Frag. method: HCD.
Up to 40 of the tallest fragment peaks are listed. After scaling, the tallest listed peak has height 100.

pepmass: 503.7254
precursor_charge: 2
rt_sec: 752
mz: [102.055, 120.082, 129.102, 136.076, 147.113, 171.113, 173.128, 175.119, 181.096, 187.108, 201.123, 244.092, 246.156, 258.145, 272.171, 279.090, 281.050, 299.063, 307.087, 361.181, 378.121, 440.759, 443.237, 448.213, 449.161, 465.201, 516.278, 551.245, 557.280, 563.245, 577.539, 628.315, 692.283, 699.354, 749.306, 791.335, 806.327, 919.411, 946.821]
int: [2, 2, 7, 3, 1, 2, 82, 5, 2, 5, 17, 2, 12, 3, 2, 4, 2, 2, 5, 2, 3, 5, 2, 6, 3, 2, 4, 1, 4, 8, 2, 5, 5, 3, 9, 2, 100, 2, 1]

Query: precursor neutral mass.
The m/z less the proton mass (1.00728), all multiplied by 2, is 1005.436 Da.

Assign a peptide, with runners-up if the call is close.
SLGGEDSDAR
P(correct): 99%

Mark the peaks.
- 102.055: imm(E)
- 171.113: internal LG
- 173.128: a2
- 175.119: y1
- 201.123: b2
- 244.092: internal GGE
- 246.156: y2
- 258.145: b3
- 361.181: y3
- 448.213: y4
- 563.245: y5
- 692.283: y6
- 749.306: y7
- 806.327: y8
- 919.411: y9

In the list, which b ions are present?
b2 and b3.

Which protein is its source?
Thyroglobulin (TG, P01266), residues 2546 to 2555.